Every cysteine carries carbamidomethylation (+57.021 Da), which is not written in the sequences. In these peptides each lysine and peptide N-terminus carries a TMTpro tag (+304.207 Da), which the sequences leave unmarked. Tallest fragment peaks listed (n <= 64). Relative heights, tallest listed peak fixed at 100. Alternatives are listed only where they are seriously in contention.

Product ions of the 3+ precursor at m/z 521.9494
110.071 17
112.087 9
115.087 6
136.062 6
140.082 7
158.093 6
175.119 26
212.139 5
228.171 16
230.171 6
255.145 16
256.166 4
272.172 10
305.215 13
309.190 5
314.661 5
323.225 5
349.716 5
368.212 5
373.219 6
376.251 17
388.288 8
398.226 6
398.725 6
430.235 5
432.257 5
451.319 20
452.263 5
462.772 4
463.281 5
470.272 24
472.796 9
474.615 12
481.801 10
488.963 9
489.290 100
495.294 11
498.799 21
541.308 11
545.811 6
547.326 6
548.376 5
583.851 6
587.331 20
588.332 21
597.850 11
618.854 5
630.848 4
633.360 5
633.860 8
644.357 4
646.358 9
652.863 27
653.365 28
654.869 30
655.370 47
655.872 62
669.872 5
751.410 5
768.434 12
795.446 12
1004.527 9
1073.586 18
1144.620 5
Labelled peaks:
| m/z | ion |
|---|---|
| 175.119 | y1 +R |
| 272.172 | y2 +P |
| 373.219 | y3 +T |
| 470.272 | y4 +P |
| 541.308 | y5 +A |
| 768.434 | y7 +NL |
| 462.772 | y8(2+) +R |
| 376.251 | b1 +A |
| 158.093 | y1-NH3 |
| 255.145 | y2-NH3 |
| 452.263 | y4-H2O |
| 751.410 | y7-NH3 |
| 545.811 | y10-H3PO4(2+) |
| 349.716 | b4-H3PO4(2+) |
| 463.281 | b6-H3PO4(2+) |
| 498.799 | b7-H3PO4(2+) |
| 547.326 | b8-H3PO4(2+) |
| 597.850 | b9-H3PO4(2+) |
| 489.290 | precursor-H3PO4(3+) |
| 112.087 | immonium R-NH3 |
| 305.215 | tag ion |
ID: APS(ph)RNLAPTPR
Estimated probability: 0.99
Theoretical neutral mass: 1562.8255 Da | Matched intensity: 38% | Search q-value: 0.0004 | Neutral mass: 1562.826 Da | Order taken from the database: P2-S3, N5-L6

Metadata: Sample: Homo sapiens. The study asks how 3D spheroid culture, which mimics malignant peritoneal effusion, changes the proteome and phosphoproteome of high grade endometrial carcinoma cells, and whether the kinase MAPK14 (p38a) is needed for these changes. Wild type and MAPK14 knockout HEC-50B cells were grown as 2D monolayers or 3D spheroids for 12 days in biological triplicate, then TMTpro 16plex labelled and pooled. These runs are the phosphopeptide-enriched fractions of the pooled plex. Sample details: strain: HEC-50B; material: cells; time: 12 days culture; extract: phosphopeptides (Fe-NTA enrichment); mixed conditions: wild type and MAPK14 knockout, 2D monolayer and 3D spheroid; fraction: 2. Digestion protease: trypsin. Setup: Orbitrap Exploris 480, HCD.